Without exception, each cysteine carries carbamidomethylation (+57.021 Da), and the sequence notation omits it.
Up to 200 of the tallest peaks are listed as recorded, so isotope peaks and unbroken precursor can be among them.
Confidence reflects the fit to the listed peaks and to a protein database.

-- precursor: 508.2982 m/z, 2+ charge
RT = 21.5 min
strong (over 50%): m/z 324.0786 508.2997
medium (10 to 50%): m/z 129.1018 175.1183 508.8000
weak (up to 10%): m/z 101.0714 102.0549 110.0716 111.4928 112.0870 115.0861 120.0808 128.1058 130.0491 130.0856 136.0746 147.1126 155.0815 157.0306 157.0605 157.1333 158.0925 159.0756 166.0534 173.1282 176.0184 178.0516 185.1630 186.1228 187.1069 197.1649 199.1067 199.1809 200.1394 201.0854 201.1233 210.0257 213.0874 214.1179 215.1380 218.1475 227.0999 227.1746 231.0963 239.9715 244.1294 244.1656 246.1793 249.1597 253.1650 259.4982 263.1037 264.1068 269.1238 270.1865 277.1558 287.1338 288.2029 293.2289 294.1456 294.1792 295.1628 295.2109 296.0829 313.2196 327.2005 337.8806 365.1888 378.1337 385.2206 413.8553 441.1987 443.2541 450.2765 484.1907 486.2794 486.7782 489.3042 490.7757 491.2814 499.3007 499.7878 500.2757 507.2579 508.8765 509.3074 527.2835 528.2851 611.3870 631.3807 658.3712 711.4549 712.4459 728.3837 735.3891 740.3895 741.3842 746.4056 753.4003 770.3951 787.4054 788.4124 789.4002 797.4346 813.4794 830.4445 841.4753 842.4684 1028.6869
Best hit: LRDLLTER, probability 90%
Mods: none; Intensity explained: 41%; Bond coverage: 5 of 7; Measured neutral mass: 1014.582 Da; Stretches of unproven order: L1-R2
Annotation: 175.12: y1; 631.38: y5; 746.41: y6; 385.22: b3; 611.39: b5; 712.45: b6; 841.48: b7; 158.09: y1-NH3; 287.13: y2-NH3; 500.28: y4-H2O; 728.38: y6-H2O; 365.19: y6-NH3++; 253.17: b2-NH3; 813.48: a7; 499.30: parent-H2O++; 499.79: parent-NH3++; 508.30: parent++; 102.05: imm E; 112.09: imm R-NH3; 508.80: parent++ 13C

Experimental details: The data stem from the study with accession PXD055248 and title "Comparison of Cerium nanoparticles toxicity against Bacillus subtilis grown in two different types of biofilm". Derived from Bacillus subtilis. Conditions of this sample: strain: NCIB3610. The peptides come from proteins digested with trypsin. Spectra from Q Exactive.